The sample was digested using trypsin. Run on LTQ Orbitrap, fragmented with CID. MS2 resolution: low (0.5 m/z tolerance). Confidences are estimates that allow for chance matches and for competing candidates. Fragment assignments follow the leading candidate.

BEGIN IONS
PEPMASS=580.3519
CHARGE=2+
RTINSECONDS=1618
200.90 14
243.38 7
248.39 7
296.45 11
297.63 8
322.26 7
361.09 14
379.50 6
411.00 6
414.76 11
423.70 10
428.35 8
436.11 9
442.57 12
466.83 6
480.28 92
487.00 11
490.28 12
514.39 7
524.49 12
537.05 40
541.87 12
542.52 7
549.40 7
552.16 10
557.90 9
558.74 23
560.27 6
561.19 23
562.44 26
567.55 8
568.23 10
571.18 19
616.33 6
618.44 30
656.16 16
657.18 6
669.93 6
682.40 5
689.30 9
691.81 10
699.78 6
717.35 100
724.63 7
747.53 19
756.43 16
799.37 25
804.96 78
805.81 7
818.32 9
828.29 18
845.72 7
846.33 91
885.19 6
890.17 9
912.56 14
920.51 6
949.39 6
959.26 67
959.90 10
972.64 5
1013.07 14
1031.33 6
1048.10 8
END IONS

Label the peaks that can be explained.
y(3) 361.09, y(4) 490.28, y(5) 618.44, y(6) 717.35, y(7) 846.33, y(7) 2+ 423.70, y(8) 959.26, y(8) 2+ 480.28, y(9) 2+ 537.05, b(2) 200.90, b(7) 799.37, b(8) 912.56, y(7)-H2O 828.29, precursor-H2O 2+ 571.18

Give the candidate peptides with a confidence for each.
  SLLEVKELTK (confidence 0.99)

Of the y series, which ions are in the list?
y3, y4, y5, y6, y7, y8 and y9.

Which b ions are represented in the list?
b2, b7 and b8.